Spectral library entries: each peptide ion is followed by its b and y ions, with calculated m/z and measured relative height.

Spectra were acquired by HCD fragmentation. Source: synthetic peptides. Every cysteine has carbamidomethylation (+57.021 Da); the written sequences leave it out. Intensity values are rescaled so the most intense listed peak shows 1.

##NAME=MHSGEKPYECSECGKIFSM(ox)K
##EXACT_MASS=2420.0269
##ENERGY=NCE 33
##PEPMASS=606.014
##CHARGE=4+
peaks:
147.113:0.15 [y1]
269.107:1.00 [b2]
294.148:0.06 [y2]
321.170:0.04 [y5++]
356.139:0.11 [b3]
381.180:0.09 [y3]
384.179:0.04 [b7++]
493.744:0.05 [y8++]
528.249:0.18 [y4]
542.203:0.08 [b5]
558.265:0.06 [y9++]
584.586:0.13 [y14+++]
627.284:0.07 [y15+++]
641.333:0.15 [y5]
670.298:0.09 [b6]
670.299:0.09 [y16+++]
681.796:0.12 [y11++]
689.306:0.08 [y17+++]
718.316:0.54 [y18+++]
746.317:0.12 [y12++]
764.003:0.12 [y19+++]
826.811:0.07 [b14++]
876.375:0.25 [y14++]

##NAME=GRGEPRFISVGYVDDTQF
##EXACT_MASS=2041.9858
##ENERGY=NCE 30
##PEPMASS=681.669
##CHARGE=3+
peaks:
166.086:0.32 [y1]
214.130:0.02 [b2]
294.145:0.11 [y2]
395.193:0.01 [y3]
400.194:0.16 [b4]
400.712:0.01 [b7++]
457.254:0.03 [b8++]
500.770:0.05 [b9++]
550.304:0.10 [b10++]
578.815:0.32 [b11++]
653.348:0.01 [b6]
660.346:0.87 [b12++]
709.881:0.57 [b13++]
767.394:0.53 [b14++]
824.908:1.00 [b15++]
875.431:0.26 [b16++]
939.461:0.18 [b17++]

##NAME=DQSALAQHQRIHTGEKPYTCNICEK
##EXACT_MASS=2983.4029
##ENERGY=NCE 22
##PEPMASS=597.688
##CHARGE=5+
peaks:
147.113:0.01 [y1]
244.093:1.00 [b2]
331.125:0.11 [b3]
402.162:0.01 [b4]
436.186:0.02 [y3]
533.910:0.02 [y13+++]
549.270:0.02 [y4]
568.284:0.01 [b10++]
586.283:0.06 [b6]
592.757:0.02 [y9++]
663.313:0.02 [y5]
712.010:0.04 [y17+++]
714.342:0.15 [b7]
757.697:0.04 [y18+++]

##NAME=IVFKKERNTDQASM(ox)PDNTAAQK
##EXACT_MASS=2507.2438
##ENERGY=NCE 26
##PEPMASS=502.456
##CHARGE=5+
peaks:
147.113:0.53 [y1]
209.126:0.05 [y4++]
213.160:0.36 [b2]
259.650:0.09 [y5++]
275.171:0.12 [y2]
346.208:0.74 [y3]
411.231:0.26 [b10+++]
417.246:0.92 [y4]
422.712:0.46 [y8++]
453.917:0.41 [b11+++]
477.597:0.33 [b12+++]
506.607:0.36 [b13+++]
518.293:0.60 [y5]
555.619:0.25 [b14+++]
588.604:0.23 [y16+++]
616.343:0.63 [b10++]
632.336:1.00 [y6]
680.373:0.69 [b11++]
715.891:0.45 [b12++]
759.407:0.27 [b13++]
832.925:0.36 [b14++]
844.416:0.19 [y8]